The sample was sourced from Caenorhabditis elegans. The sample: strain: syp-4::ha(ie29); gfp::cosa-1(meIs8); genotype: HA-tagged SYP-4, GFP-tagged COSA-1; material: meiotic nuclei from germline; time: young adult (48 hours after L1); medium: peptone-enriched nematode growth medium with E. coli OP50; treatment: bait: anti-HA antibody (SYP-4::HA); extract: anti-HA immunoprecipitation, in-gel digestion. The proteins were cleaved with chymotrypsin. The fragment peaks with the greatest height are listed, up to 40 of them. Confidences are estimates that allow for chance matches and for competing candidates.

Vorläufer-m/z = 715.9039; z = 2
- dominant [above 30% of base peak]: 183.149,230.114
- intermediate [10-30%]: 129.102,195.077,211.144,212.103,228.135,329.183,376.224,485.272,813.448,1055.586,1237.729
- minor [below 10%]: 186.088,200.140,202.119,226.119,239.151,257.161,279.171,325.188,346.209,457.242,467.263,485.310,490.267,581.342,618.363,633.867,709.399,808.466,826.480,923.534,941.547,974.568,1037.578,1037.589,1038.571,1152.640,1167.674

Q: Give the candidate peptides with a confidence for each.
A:
1. TQVQKEVKNPLF (prob. 0.99)

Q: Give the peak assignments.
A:
m/z 183.149: int. PL-CO
m/z 200.140: int. QV-CO
m/z 202.119: a2
m/z 211.144: int. PL
m/z 212.103: b2-H2O
m/z 228.135: int. QV
m/z 230.114: b2
m/z 257.161: int. QK
m/z 279.171: y2
m/z 325.188: int. NPL
m/z 329.183: b3
m/z 376.224: y3
m/z 457.242: b4
m/z 485.272: int. VQKE
m/z 485.310: int. KEVK
m/z 490.267: y4
m/z 618.363: y5
m/z 813.448: b7
m/z 923.534: b8-H2O
m/z 941.547: b8
m/z 974.568: y8
m/z 1037.578: b9-H2O
m/z 1055.586: b9
m/z 1152.640: b10